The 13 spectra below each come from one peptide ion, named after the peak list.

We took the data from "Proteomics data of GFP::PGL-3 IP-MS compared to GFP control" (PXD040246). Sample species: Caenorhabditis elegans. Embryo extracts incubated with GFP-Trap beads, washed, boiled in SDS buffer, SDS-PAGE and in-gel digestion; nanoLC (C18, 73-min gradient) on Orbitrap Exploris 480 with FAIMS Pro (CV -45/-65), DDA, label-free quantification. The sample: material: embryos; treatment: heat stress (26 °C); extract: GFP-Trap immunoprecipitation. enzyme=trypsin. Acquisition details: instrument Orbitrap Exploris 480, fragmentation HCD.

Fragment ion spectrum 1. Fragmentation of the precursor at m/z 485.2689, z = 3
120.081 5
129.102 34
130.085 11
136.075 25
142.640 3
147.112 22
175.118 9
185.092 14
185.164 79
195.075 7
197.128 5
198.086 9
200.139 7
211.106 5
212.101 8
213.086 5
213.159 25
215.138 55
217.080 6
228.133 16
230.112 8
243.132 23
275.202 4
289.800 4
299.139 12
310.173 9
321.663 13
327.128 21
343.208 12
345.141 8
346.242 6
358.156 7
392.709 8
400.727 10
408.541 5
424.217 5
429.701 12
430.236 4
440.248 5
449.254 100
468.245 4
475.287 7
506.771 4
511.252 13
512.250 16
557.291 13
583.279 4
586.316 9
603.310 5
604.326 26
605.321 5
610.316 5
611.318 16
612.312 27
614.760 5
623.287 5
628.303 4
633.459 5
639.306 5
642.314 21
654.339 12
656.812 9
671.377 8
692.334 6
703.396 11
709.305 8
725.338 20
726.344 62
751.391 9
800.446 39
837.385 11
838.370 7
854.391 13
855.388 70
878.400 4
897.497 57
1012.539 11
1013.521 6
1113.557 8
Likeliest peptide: IVQTDPPVEEAKK 0.99
Chemical formula: C64H108N16O22; Matched intensity: 53%; Bond coverage: 11 of 12; Precursor neutral mass: 1452.785 Da
Fragment ions:
129.102 y1-H2O
130.085 y1-NH3
147.112 y1
185.092 internal-DP-CO
185.164 a2
197.128 internal-PV
200.139 internal-AK
212.101 internal-QT-H2O
213.086 internal-DP
213.159 b2
217.080 internal-TD
228.133 internal-VQ
230.112 internal-QT
275.202 y2
327.128 internal-QTD-H2O
345.141 internal-QTD
346.242 y3
358.156 internal-VEE
400.727 y7^2+
440.248 y8-H2O^2+
449.254 y8^2+
475.287 y4
506.771 y9^2+
557.291 b5
586.316 y5-H2O
604.326 y5
612.312 y11-H2O^2+
654.339 b6
703.396 y6
751.391 b7
800.446 y7
897.497 y8
1012.539 y9
1113.557 y10

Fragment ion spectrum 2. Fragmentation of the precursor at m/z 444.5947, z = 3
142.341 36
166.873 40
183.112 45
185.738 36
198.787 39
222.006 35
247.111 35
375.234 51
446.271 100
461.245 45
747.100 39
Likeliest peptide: VM(ox)TIIAQLASIR 0.90
Chemical formula: C58H106N16O17S; Matched intensity: 55%; Bond coverage: 4 of 11; Precursor neutral mass: 1330.762 Da
Fragment ions:
183.112 b2-CH4SO
247.111 b2
375.234 y3
446.271 y4
461.245 b4

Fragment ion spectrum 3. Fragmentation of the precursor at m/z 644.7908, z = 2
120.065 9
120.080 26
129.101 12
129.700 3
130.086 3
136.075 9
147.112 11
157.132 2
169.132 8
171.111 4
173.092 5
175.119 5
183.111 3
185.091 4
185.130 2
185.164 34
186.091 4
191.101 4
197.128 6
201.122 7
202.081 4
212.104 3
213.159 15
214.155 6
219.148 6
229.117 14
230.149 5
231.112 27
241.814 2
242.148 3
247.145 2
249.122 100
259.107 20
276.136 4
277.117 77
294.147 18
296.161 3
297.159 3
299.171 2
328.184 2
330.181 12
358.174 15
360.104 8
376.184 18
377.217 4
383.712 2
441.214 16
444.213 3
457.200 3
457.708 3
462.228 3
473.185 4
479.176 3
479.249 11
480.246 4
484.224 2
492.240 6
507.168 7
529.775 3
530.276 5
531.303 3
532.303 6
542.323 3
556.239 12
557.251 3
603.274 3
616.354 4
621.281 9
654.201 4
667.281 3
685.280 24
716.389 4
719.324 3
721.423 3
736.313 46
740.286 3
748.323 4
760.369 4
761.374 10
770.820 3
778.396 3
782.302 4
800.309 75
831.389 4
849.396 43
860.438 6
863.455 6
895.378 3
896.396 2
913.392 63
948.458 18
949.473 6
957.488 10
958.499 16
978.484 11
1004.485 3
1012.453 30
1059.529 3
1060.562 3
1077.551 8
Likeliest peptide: EFVIDEDFM(ox)K 0.99
Chemical formula: C58H85N11O20S; Matched intensity: 71%; Bond coverage: 8 of 9; Precursor neutral mass: 1287.567 Da
Fragment ions:
120.080 imm F
129.101 y1-H2O
130.086 y1-NH3
147.112 y1
185.164 internal-VI-CO
201.122 internal-ID-CO
213.159 internal-VI
219.148 internal-FV-CO
229.117 internal-ID
230.149 y2-CH4SO
247.145 internal-FV
249.122 a2
259.107 b2-H2O
276.136 y2-H2O
277.117 b2
294.147 y2
328.184 internal-VID
358.174 b3-H2O
360.104 internal-DED
376.184 b3
377.217 y3-CH4SO
441.214 y3
457.200 y7^2+
473.185 internal-IDED
492.240 y4-CH4SO
507.168 internal-DEDF
556.239 y4
621.281 y5-CH4SO
685.280 y5
736.313 y6-CH4SO
782.302 y6-H2O
800.309 y6
849.396 y7-CH4SO
895.378 y7-H2O
913.392 y7
948.458 y8-CH4SO
1012.453 y8

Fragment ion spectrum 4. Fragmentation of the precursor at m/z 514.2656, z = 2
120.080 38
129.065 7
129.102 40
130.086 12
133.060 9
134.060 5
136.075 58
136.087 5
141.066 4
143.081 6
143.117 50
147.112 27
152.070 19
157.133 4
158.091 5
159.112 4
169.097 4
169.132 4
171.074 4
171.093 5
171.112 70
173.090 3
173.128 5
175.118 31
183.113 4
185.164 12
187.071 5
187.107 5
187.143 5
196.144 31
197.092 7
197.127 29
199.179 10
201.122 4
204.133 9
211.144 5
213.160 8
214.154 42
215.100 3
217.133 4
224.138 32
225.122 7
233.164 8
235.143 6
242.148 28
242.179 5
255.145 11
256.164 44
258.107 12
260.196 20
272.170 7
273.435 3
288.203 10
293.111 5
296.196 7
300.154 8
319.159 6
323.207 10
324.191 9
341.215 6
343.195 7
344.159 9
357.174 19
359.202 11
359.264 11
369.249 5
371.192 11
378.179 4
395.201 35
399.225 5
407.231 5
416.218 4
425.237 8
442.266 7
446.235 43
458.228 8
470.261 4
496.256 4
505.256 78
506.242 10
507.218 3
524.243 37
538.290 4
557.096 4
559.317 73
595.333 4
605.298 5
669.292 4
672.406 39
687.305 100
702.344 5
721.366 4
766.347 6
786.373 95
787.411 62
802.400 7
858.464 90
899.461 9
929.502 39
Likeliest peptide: QLVYEGYR 0.99
Chemical formula: C47H70N12O14; Matched intensity: 35%; Bond coverage: 6 of 7; Precursor neutral mass: 1026.517 Da
Fragment ions:
136.075 imm Y
158.091 y1-NH3
175.118 y1
214.154 a2
224.138 b2-H2O
225.122 b2-NH3
242.148 b2
323.207 b3-H2O
324.191 b3-NH3
341.215 b3
344.159 y5^2+
395.201 y3
505.256 parent-H2O^2+
507.218 y4-NH3
524.243 y4
669.292 y5-H2O
687.305 y5
786.373 y6
899.461 y7

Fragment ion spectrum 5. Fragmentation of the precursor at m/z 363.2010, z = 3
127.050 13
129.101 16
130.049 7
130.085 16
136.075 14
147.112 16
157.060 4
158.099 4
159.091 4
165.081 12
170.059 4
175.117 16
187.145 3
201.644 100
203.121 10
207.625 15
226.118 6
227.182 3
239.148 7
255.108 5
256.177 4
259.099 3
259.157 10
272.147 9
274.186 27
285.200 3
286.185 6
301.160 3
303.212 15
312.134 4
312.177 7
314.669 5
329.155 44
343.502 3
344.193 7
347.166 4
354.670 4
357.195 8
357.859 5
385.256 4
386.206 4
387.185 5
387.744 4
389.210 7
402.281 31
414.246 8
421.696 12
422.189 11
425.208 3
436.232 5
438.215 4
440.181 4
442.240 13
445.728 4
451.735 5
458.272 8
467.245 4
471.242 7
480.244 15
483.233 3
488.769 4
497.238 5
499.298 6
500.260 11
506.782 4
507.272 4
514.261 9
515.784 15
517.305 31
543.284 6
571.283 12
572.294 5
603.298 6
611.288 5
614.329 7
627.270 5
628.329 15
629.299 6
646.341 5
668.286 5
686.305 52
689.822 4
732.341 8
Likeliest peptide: GDRLEDVRK 0.99
Chemical formula: C44H78N16O16; Matched intensity: 58%; Bond coverage: 8 of 8; Precursor neutral mass: 1086.581 Da
Fragment ions:
129.101 y1-H2O
130.085 y1-NH3
147.112 y1
165.081 b3^2+
201.644 y3^2+
256.177 internal-VR
259.157 y4^2+
285.200 y2-H2O
286.185 y2-NH3
301.160 a3
303.212 y2
312.134 b3-NH3
314.669 y5-H2O^2+
329.155 b3
344.193 y8^3+
357.195 parent-H2O^3+
385.256 y3-NH3
402.281 y3
414.246 a4
425.208 b4-NH3
442.240 b4
458.272 y7^2+
471.242 b8^2+
499.298 y4-H2O
506.782 y8-H2O^2+
507.272 y8-NH3^2+
514.261 internal-DRLE
515.784 y8^2+
517.305 y4
543.284 a5
571.283 b5
646.341 y5
686.305 b6

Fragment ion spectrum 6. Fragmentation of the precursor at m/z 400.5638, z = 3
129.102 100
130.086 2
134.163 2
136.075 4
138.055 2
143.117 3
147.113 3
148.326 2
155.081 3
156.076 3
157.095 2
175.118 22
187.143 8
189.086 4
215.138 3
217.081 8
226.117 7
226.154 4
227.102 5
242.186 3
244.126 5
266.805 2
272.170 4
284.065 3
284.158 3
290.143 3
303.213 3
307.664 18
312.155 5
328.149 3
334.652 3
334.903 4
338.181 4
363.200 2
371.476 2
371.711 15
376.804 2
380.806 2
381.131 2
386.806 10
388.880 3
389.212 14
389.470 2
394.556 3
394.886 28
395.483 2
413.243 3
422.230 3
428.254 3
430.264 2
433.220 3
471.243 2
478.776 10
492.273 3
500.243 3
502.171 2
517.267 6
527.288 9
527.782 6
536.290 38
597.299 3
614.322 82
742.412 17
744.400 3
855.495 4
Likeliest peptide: KDTIKPQVDR 0.99
Chemical formula: C51H90N16O17; Matched intensity: 63%; Bond coverage: 9 of 9; Precursor neutral mass: 1198.670 Da
Fragment ions:
175.118 y1
187.143 internal-TI-CO
189.086 internal-DT-CO
215.138 internal-TI
217.081 internal-DT
226.117 b2-H2O
226.154 internal-KP
227.102 b2-NH3
242.186 internal-IK
244.126 b2
290.143 y2
307.664 y5^2+
328.149 b3-NH3
363.200 y6-NH3^2+
371.711 y6^2+
389.212 y3
394.556 parent-H2O^3+
394.886 parent-NH3^3+
428.254 y7^2+
478.776 y8^2+
500.243 y4-NH3
517.267 y4
527.288 y9-H2O^2+
527.782 y9-NH3^2+
536.290 y9^2+
597.299 y5-NH3
614.322 y5
742.412 y6
855.495 y7

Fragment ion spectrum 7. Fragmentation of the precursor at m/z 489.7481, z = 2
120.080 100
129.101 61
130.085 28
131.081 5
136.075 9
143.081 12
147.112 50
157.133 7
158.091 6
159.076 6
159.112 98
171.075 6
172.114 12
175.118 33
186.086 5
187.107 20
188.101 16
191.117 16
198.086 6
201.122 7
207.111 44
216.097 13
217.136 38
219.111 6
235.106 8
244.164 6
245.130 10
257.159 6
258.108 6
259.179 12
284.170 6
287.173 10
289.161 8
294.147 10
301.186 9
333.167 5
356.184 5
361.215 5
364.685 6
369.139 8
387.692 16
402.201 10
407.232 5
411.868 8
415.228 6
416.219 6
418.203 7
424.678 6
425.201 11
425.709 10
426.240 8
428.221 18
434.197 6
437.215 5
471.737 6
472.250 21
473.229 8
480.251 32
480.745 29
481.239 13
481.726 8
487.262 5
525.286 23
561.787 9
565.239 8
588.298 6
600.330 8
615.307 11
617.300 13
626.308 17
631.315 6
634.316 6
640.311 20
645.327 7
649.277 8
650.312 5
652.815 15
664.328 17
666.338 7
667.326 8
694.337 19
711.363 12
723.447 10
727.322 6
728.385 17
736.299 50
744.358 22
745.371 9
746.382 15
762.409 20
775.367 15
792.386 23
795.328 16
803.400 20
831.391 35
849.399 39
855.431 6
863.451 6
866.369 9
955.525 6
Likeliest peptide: SVQEQLM(ox)K 0.99
Chemical formula: C40H71N11O15S; Matched intensity: 27%; Bond coverage: 5 of 7; Precursor neutral mass: 977.482 Da
Fragment ions:
129.101 y1-H2O
130.085 y1-NH3
147.112 y1
159.112 a2
187.107 b2
287.173 a3
294.147 y2
387.692 y6-H2O^2+
407.232 y3
480.745 parent-H2O^2+
481.239 parent-NH3^2+
600.330 y5-CH4SO
664.328 y5
775.367 y6-NH3
792.386 y6

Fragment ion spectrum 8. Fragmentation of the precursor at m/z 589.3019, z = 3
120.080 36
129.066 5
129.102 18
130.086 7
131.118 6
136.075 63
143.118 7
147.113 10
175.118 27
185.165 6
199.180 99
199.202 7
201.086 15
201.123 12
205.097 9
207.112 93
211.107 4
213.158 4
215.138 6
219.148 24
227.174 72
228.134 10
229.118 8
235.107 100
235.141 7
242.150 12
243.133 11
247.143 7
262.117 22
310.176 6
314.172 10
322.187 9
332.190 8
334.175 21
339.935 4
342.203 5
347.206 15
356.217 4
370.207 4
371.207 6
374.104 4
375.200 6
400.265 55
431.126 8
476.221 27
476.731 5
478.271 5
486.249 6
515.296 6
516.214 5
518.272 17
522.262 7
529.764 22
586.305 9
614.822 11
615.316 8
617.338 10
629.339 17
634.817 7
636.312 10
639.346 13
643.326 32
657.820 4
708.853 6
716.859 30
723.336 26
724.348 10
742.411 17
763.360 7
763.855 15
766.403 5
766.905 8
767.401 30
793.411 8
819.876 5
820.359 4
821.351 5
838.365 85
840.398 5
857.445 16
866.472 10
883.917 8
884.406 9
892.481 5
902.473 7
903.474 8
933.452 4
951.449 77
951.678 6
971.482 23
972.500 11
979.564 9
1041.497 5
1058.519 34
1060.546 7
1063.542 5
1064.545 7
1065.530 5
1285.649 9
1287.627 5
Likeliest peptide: AYVFGGLSNDLNDPKR 0.99
Chemical formula: C78H120N22O25; Matched intensity: 42%; Bond coverage: 13 of 15; Precursor neutral mass: 1764.884 Da
Fragment ions:
120.080 imm F
136.075 imm Y
175.118 y1
207.112 a2
228.134 internal-GGL
235.107 b2
262.117 internal-FGG
334.175 b3
375.200 internal-FGGL
400.265 y3
486.249 y8^2+
515.296 y4
529.764 y9^2+
586.305 y10^2+
614.822 y11^2+
629.339 y5
634.817 y12-NH3^2+
643.326 y12^2+
716.859 y13^2+
742.411 y6
766.403 y14^2+
766.905 y14^2+ 13C
857.445 y7
971.482 y8
1041.497 y9-NH3
1058.519 y9
1285.649 y12

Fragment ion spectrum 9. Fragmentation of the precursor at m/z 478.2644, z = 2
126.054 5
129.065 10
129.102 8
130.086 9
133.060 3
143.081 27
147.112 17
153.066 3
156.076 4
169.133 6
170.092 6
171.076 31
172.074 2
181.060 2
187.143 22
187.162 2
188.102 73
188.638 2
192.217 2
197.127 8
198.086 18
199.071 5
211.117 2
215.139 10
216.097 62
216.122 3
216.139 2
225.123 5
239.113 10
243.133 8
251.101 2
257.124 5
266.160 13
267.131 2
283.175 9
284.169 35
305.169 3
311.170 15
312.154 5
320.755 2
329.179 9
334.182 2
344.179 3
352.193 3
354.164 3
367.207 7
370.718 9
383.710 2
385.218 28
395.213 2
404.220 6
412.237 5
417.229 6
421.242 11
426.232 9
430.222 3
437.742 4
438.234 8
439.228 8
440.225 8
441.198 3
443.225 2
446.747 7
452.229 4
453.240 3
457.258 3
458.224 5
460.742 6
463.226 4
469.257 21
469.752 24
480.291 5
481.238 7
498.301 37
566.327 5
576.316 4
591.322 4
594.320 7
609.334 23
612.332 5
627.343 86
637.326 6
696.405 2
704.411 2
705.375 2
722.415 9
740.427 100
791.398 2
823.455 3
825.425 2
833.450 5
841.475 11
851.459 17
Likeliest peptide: NTLEITHK 0.99
Chemical formula: C41H70N12O14; Matched intensity: 72%; Bond coverage: 7 of 7; Precursor neutral mass: 954.514 Da
Fragment ions:
129.102 y1-H2O
130.086 y1-NH3
147.112 y1
187.143 internal-TL-CO
188.102 a2
197.127 internal-TL-H2O
198.086 b2-H2O
199.071 b2-NH3
211.117 internal-TH-CO
215.139 internal-TL
216.097 b2
225.123 internal-LE-H2O
239.113 internal-TH
243.133 internal-LE
266.160 y2-H2O
284.169 y2
305.169 y5-H2O^2+
311.170 b3-H2O
312.154 b3-NH3
329.179 b3
344.179 internal-TLE
367.207 y3-H2O
370.718 y6^2+
385.218 y3
412.237 y7-H2O^2+
421.242 y7^2+
441.198 b4-NH3
458.224 b4
469.257 parent-H2O^2+
469.752 parent-NH3^2+
480.291 y4-H2O
481.238 internal-EITH
498.301 y4
609.334 y5-H2O
627.343 y5
722.415 y6-H2O
740.427 y6
791.398 b7-H2O
823.455 y7-H2O
841.475 y7

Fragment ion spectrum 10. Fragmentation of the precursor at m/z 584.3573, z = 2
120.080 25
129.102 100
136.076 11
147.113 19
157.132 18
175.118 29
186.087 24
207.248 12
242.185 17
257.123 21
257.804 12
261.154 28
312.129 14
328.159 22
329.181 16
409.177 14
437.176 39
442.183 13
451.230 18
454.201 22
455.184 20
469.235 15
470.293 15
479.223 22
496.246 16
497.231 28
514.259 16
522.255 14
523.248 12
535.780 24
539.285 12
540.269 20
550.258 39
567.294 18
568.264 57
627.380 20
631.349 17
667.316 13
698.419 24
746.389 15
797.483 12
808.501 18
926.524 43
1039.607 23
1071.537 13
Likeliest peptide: KLEVAPAVVNK 0.99
Chemical formula: C53H94N14O15; Matched intensity: 30%; Bond coverage: 7 of 10; Precursor neutral mass: 1166.700 Da
Fragment ions:
129.102 y1-H2O
147.113 y1
242.185 b2
261.154 y2
470.293 b4
627.380 y6
698.419 y7
797.483 y8
926.524 y9
1039.607 y10

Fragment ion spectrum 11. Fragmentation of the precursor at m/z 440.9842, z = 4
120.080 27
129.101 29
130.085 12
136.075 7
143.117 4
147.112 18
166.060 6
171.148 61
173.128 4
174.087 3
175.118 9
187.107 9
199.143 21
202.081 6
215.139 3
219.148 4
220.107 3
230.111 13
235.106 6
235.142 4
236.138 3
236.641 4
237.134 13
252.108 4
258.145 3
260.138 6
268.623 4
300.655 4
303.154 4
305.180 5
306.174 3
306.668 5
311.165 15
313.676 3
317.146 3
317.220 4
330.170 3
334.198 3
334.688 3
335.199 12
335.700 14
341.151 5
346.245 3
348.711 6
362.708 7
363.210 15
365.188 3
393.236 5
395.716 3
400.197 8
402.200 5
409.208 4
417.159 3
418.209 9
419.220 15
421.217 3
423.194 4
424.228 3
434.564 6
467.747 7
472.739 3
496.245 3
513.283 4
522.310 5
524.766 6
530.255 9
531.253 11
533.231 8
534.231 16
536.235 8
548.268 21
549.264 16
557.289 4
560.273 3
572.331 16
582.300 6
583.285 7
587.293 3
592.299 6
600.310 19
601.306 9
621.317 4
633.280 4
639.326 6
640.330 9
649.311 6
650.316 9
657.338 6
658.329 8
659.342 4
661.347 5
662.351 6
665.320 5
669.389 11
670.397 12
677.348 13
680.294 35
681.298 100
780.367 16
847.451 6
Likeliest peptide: QRIDSINSGLESDKAK 0.90
Chemical formula: C72H125N23O28; Matched intensity: 16%; Bond coverage: 9 of 15; Precursor neutral mass: 1759.908 Da
Fragment ions:
129.101 y1-H2O
130.085 y1-NH3
147.112 y1
300.655 b5^2+
330.170 y6-H2O^2+
346.245 y3
395.716 y7^2+
424.228 y8^2+
467.747 y9^2+
496.245 b4-NH3
513.283 b4
524.766 y10^2+
582.300 b5-H2O
583.285 b5-NH3
600.310 b5
659.342 y6-H2O
677.348 y6
847.451 y8

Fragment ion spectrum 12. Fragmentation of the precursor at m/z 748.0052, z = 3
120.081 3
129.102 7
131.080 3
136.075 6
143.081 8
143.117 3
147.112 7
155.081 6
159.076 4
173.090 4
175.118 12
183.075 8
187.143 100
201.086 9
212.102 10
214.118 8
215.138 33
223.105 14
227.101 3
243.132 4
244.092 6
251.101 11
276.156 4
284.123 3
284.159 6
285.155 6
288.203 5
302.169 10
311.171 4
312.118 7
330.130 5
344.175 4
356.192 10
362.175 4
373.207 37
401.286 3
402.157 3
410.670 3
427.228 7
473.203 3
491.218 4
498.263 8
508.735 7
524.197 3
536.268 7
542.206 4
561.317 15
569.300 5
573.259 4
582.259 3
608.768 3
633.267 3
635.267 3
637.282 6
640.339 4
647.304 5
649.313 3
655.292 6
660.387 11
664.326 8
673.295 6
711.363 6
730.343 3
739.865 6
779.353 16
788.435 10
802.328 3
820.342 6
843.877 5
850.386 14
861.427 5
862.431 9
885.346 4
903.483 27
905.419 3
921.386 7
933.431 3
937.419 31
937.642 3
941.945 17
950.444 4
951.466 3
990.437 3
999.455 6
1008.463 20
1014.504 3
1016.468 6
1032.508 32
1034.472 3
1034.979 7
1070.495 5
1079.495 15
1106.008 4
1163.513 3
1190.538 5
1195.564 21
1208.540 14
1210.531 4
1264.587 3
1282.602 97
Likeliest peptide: EAEETLM(ox)TLEAASADQYPEK 0.99
Chemical formula: C94H148N22O39S; Matched intensity: 30%; Bond coverage: 16 of 19; Precursor neutral mass: 2240.994 Da
Fragment ions:
129.102 y1-H2O
136.075 imm Y
147.112 y1
173.090 a2
183.075 b2-H2O
201.086 b2
276.156 y2
312.118 b3-H2O
330.130 b3
362.175 internal-TLM(ox)
373.207 y3
402.157 internal-SADQ
491.218 internal-ETLM(ox)
536.268 y4
542.206 b5-H2O
647.304 y5-NH3
655.292 b6-H2O
664.326 y5
673.295 b6
779.353 y6
802.328 b7-H2O
820.342 b7
850.386 y7
921.386 b8
937.419 y8
990.437 y9-H2O
1008.463 y9
1016.468 b9-H2O
1034.472 b9
1079.495 y10
1163.513 b10
1190.538 y11-H2O
1208.540 y11

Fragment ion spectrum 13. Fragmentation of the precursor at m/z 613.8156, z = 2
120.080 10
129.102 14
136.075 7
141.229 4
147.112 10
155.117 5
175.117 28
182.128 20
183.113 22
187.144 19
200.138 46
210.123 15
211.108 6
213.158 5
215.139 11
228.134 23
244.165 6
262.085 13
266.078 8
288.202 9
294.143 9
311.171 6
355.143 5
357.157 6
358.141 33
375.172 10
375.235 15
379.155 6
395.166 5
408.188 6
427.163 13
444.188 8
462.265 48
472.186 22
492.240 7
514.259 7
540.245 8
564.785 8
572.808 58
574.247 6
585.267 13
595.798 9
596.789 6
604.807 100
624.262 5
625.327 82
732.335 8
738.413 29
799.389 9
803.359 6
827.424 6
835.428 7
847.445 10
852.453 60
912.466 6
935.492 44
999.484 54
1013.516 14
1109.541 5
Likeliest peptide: QVM(ox)NLYSSLR 0.99
Chemical formula: C52H87N15O17S; Matched intensity: 65%; Bond coverage: 8 of 9; Precursor neutral mass: 1225.617 Da
Fragment ions:
136.075 imm Y
175.117 y1
200.138 a2
210.123 b2-H2O
211.108 b2-NH3
228.134 b2
262.085 internal-M(ox)N
288.202 y2
311.171 b3-CH4SO
357.157 b3-H2O
358.141 b3-NH3
375.172 b3
375.235 y3
462.265 y4
472.186 b4-NH3
585.267 b5-NH3
604.807 parent-H2O^2+
625.327 y5
738.413 y6
835.428 y7-NH3
852.453 y7
935.492 y8-CH4SO
999.484 y8